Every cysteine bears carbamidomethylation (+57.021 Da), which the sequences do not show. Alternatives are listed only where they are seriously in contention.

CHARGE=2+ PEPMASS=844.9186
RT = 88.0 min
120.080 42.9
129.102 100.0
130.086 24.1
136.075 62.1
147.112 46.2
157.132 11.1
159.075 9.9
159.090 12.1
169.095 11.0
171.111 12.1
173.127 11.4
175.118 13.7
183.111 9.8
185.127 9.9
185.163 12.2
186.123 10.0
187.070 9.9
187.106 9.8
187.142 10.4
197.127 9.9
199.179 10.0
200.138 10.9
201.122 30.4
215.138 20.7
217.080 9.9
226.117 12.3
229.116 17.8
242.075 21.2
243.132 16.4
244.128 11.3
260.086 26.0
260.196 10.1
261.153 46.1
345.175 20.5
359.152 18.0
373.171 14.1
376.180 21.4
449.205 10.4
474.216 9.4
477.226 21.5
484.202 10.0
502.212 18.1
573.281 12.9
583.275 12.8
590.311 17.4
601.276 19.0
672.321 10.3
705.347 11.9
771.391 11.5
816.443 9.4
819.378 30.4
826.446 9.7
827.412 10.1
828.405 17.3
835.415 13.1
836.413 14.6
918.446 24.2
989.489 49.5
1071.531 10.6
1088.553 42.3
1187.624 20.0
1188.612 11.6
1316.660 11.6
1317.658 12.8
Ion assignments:
147.112,y1 +K
261.153,y2 +N
376.180,y3 +D
477.226,y4 +T
590.311,y5 +L
705.347,y6 +D
819.378,y7 +N
918.446,y8 +V
989.489,y9 +A
1088.553,y10 +V
1187.624,y11 +V
1316.660,y12 +E
260.086,b3 +GSD
373.171,b4 +I
502.212,b5 +E
601.276,b6 +V
771.391,b8 +VA
129.102,y1-H2O
130.086,y1-NH3
244.128,y2-NH3
359.152,y3-NH3
573.281,y5-NH3
1071.531,y10-NH3
242.075,b3-H2O
484.202,b5-H2O
583.275,b6-H2O
345.175,a4
474.216,a5
836.413,precursor-NH3++
171.111,int(VA)
187.142,int(LT-CO)
197.127,int(LT-H2O)
201.122,int(DI-CO)
215.138,int(LT)
217.080,int(TD)
229.116,int(DI)
243.132,int(IE)
1317.658,y12 iso1
First choice: GSDIEVVAVNDLTDNK
Confidence: 99%
Modified residues: none | Chemical formula: C70H117N19O29 | Monoisotopic mass: 1687.8265 Da | Matched intensity: 69% | Bond coverage: 13 of 15 | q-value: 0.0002 | Neutral mass: 1687.823 Da

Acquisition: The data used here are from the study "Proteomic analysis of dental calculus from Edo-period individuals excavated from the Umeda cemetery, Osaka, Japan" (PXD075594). Recorded for this sample: organism: Homo sapiens; material: dental calculus (archaeological). Proteins were subjected to digestion with trypsin. The instrument in this experiment was Q Exactive Plus; ions were fragmented by HCD.